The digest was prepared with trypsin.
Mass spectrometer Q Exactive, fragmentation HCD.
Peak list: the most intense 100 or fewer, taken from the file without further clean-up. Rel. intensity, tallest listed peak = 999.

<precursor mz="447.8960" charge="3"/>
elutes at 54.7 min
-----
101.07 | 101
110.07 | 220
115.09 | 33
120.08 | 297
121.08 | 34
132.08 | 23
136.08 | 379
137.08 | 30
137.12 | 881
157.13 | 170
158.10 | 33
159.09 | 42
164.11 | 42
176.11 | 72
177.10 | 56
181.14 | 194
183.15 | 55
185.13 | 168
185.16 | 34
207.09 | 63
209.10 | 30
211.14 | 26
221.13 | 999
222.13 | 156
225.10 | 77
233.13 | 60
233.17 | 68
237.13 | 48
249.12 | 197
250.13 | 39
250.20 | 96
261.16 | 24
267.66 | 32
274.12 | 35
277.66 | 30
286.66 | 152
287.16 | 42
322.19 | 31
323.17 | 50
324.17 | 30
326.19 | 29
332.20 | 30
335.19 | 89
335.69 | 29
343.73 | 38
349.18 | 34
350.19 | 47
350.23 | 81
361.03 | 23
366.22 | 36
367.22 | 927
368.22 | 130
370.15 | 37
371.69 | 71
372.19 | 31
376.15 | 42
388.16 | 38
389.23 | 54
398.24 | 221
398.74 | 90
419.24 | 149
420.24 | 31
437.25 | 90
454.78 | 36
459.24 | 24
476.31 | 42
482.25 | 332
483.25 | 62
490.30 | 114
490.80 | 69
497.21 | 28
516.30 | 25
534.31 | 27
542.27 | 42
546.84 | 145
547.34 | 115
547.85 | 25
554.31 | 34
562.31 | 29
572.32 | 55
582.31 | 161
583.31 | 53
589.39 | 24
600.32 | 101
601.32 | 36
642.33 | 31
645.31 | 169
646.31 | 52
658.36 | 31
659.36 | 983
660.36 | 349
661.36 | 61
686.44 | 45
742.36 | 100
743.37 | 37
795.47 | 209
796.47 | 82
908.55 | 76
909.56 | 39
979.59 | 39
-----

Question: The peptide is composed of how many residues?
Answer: It contains 10 residues.

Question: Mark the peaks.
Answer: 110.07 immonium H, 136.08 immonium Y, 137.08 immonium Y isotope, 159.09 immonium W, 164.11 y1-17, 181.14 y1, 185.16 a2, 324.17 internal VHS, 349.18 b6^2+, 367.22 y2, 368.22 y2 isotope, 370.15 internal HSY-18, 371.69 y5^2+, 372.19 y5^2+ isotope, 376.15 internal PYD, 388.16 internal HSY, 419.24 b4-18, 420.24 b4-18 isotope, 437.25 b4, 482.25 y3, 483.25 y3 isotope, 572.32 a5, 582.31 b5-18, 583.31 b5-18 isotope, 600.32 b5, 601.32 b5 isotope, 645.31 y4, 646.31 y4 isotope, 742.36 y5, 743.37 y5 isotope

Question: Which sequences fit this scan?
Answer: LVHSYPYDWR[Label:13C(6)]
P(correct): 0.99

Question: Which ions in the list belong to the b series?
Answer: b4, b5 and b6.